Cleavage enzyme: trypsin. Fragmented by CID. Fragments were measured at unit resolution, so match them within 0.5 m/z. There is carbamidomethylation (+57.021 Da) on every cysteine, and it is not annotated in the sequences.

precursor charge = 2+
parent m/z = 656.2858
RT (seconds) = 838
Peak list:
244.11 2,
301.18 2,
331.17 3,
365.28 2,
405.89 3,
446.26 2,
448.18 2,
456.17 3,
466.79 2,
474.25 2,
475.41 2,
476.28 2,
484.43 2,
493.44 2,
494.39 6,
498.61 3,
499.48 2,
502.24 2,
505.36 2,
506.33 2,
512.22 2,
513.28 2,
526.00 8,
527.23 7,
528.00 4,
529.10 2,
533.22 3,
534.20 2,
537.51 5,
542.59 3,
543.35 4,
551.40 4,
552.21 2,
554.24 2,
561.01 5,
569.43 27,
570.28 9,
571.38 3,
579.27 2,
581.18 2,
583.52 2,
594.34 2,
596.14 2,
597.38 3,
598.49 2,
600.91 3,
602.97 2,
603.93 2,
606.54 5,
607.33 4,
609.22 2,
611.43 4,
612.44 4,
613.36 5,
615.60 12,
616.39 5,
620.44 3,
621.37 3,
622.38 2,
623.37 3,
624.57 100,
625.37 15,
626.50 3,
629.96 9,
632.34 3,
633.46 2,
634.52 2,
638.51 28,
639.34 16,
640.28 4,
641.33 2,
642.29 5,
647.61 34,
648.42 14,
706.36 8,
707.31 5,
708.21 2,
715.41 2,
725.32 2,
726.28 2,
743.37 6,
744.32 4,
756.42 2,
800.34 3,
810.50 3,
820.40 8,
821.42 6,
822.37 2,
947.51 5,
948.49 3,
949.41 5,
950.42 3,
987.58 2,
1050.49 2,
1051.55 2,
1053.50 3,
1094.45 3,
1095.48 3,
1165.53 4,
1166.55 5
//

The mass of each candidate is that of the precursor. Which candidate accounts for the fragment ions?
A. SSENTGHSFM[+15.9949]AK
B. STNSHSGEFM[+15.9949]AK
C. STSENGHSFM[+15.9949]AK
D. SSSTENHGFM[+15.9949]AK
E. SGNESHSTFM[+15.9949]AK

D, namely SSSTENHGFM[+15.9949]AK.

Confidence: 99%
Annotation: 512.22 y4, 569.43 y5, 706.36 y6, 820.40 y7, 949.41 y8, 526.00 y9²⁺, 743.37 b7, 800.34 b8, 947.51 b9, 1094.45 b10, 1165.53 b11, 494.39 y4-H2O, 551.40 y5-H2O, 474.25 b5-H2O, 647.61 precursor-H2O²⁺, 552.21 y5-H2O 13C, 570.28 y5 13C, 707.31 y6 13C, 744.32 b7 13C, 948.49 b9 13C, 950.42 y8 13C, 1095.48 b10 13C